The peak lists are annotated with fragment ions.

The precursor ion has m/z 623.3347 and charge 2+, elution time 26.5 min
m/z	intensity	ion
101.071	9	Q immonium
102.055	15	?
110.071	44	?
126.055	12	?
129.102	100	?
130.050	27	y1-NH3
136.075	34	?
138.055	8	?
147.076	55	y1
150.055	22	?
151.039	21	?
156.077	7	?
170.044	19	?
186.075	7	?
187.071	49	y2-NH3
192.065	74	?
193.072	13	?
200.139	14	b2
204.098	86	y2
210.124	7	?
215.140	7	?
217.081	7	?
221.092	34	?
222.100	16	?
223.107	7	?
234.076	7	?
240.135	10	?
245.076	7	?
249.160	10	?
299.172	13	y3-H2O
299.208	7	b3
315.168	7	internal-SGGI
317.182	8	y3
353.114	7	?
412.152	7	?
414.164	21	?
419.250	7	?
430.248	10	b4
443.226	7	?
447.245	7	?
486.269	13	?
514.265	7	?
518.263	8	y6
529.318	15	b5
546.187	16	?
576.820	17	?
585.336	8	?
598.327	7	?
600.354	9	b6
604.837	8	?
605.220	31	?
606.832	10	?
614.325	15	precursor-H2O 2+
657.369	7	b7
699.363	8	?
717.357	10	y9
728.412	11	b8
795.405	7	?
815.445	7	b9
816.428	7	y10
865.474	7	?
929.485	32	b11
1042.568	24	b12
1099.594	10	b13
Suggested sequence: AKVMVAGASGGIGQ
Certainty: 99%
PTMs: none
Formula: C52H92N16O17S
Precursor error: +0.1 ppm
Matched intensity: 39%
Bonds covered: 11 of 13
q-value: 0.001
Protein: Malate dehydrogenase, mitochondrial (LOC103509286, A0A3Q0IXQ7)
Taxon: Diaphorina citri
Measured neutral mass: 1244.655 Da

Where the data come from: The sample analysed here came from Diaphorina citri. Enzyme field: none; sample not digested. Note that the instrument was Orbitrap Fusion Lumos.